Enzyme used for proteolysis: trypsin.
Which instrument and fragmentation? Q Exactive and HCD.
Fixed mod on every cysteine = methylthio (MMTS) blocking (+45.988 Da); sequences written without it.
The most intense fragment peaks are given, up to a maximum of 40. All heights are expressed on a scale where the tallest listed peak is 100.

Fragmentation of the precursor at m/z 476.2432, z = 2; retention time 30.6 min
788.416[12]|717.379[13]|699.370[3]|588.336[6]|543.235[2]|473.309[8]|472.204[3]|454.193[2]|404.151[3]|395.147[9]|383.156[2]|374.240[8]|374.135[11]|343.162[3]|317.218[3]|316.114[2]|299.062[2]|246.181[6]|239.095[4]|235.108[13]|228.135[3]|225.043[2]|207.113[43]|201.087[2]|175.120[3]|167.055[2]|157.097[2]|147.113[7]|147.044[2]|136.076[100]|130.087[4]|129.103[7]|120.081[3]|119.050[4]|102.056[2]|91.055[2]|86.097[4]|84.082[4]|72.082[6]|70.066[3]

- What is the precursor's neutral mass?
  950.472 Da. Working: subtract the proton mass 1.00728 from the m/z, then multiply by 2.

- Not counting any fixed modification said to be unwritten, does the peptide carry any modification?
  No, none.

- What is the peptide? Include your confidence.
  YAEDVGAVK
Confidence: very high, 99%

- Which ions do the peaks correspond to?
  136.076 -> immonium Y, 207.113 -> a2, 235.108 -> b2, 717.379 -> y7, 788.416 -> y8, 374.240 -> y4, 473.309 -> y5, 147.113 -> y1, 129.103 -> y1-H2O, 246.181 -> y2, 72.082 -> immonium V, 588.336 -> y6, 130.087 -> y1-NH3, 84.082 -> immonium K-NH3, 228.135 -> internal VGA, 699.370 -> y7-H2O, 317.218 -> y3, 343.162 -> internal DVGA, 102.056 -> immonium E, 316.114 -> internal AED, 201.087 -> internal AE, 157.097 -> internal VG

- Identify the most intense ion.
  m/z 136.076, ion immonium Y, the immonium ion of tyrosine.